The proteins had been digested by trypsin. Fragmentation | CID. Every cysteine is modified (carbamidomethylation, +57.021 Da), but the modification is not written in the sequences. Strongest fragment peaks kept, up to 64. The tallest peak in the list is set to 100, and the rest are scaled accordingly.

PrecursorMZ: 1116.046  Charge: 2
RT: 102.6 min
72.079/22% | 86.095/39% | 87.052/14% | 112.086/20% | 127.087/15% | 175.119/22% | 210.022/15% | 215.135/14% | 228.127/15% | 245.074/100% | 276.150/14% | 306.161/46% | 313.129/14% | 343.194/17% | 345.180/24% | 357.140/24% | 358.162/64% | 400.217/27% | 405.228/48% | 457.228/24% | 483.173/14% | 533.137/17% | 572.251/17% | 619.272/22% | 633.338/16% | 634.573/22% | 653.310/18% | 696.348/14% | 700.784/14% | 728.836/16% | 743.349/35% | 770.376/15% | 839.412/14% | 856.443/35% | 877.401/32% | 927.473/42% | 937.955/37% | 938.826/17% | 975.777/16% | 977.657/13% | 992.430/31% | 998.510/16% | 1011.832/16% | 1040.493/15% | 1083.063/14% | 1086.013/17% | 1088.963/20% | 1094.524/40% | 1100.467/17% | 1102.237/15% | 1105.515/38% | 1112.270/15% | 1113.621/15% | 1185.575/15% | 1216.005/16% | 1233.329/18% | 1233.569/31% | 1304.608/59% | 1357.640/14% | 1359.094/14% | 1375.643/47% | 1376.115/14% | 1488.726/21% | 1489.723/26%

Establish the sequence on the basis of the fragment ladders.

Precursor (2+) at m/z 1116.046: neutral mass 2230.077 Da.

Here is the y series, read from the C-terminus and starting from water plus a proton (19.018):
y1 175.119: +156.101 = R
y2 306.161: +131.042 = M
y3 405.228: +99.067 = V
y5 633.338: +228.110 = a gap that may be D + L/I, or E + V, or M + P (this step gives no order)
y7 877.401: +244.063 = a gap that may be D + E (this step gives no order)
y8 992.430: +115.029 = D
y9 1105.515: +113.085 = L/I
y10 1233.569: +128.054 = Q
y11 1304.608: +71.039 = A
y12 1375.643: +71.035 = A
y13 1488.726: +113.083 = L/I
MH+ - last y ion: 742.36 = a gap, not read here

The b-ion series, read from the N-terminus, with a start of 1.007 (one proton):
b2 245.074: +244.067 = a gap that may be D + E (this step gives no order)
b3 358.162: +113.088 = L/I
b4 457.228: +99.066 = V
b5 572.251: +115.023 = D
b6 743.349: +171.098 = K(+43.01)
b7 856.443: +113.094 = L/I
b8 927.473: +71.030 = A
b9 998.510: +71.037 = A

Together the steps give {244.067}LVDK(+43.01)LAAQLD{244.063}{228.110}VMR, with each open stretch written as its mass. Read L as L or I.

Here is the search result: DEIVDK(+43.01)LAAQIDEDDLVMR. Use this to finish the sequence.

244.067 = DE (calculated 244.070)
244.063 = ED (calculated 244.070)
228.110 = DL (calculated 228.111)
Calculated mass 2230.079 Da; observed 2230.077 Da.

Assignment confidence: very likely, 90%
Ion assignments: 72.079 is immonium V, 86.095 is immonium L/I, 112.086 is immonium R-NH3, 175.119 is y1, 245.074 is b2, 306.161 is y2, 358.162 is b3, 400.217 is DK(+43.01)L internal, 405.228 is y3, 457.228 is b4, 572.251 is b5, 633.338 is y5, 743.349 is b6, 839.412 is b7-NH3, 856.443 is b7, 877.401 is y7, 927.473 is b8, 992.430 is y8, 998.510 is b9, 1105.515 is y9, 1233.569 is y10, 1304.608 is y11, 1357.640 is y12-H2O, 1375.643 is y12, 1488.726 is y13, 1489.723 is y13 isotope